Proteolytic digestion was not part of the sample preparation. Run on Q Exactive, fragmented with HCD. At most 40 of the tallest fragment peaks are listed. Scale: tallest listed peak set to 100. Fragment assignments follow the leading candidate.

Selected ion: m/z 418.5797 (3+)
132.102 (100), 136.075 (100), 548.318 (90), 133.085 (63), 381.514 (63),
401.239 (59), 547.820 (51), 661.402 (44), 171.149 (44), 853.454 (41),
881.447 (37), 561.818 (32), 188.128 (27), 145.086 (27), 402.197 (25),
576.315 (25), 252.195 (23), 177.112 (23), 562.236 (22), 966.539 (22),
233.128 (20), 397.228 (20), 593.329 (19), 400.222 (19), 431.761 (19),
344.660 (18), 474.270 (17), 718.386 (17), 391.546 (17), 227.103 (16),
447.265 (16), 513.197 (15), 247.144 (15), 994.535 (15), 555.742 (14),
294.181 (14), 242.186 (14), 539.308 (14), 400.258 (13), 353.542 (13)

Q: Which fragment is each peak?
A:
y1 132.102
imm(Y) 136.075
b2 242.186
b7++ 431.761
b4-H2O 474.270
y4 548.318
b9++ 561.818
b5 593.329
y5 661.402
y8-H2O 994.535

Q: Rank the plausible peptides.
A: KLYSTIRPYL
Estimated confidence: very strong, 99%
Alternative assignments: none found

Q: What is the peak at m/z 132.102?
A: m/z: 132.102 | Ion: y1 | Description: the last residue (L), charge 1+

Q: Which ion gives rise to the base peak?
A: For m/z 132.102, the assignment is y1: the last residue (L), charge 1+.

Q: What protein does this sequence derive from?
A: RRP12-like protein (RRP12, Q5JTH9), residues 771 to 780.

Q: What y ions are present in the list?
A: y1, y4 and y5.